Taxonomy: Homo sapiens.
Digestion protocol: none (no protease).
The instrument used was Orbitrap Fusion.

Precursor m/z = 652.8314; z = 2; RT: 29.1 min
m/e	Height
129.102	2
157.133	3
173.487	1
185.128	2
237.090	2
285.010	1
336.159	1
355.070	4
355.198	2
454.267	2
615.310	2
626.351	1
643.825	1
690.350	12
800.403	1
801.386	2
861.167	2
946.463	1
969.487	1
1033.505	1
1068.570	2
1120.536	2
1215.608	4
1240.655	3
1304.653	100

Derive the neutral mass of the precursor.
1303.648 Da, the result of (m/z minus 1.00728) times 2.

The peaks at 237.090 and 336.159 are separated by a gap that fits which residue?
Observed difference: 99.069. Matching residue: valine (V). Residue mass: 99.068.

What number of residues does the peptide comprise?
It contains 12 residues.

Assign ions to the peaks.
a2 (157.133) | b2 (185.128) | y2 (237.090) | y3 (336.159) | internal-PEK (355.198) | internal-PEKV (454.267) | b6 (615.310) | y6-64 (626.351) | precursor-18^2 (643.825) | y6 (690.350) | y7-18 (800.403) | y7-17 (801.386) | y8 (946.463) | b9 (969.487) | y9 (1033.505) | b10 (1068.570) | y10 (1120.536) | b11 (1215.608) | precursor (1304.653)

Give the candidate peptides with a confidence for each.
ALSSQQPEKVM[Oxidation]A (prob. 0.99)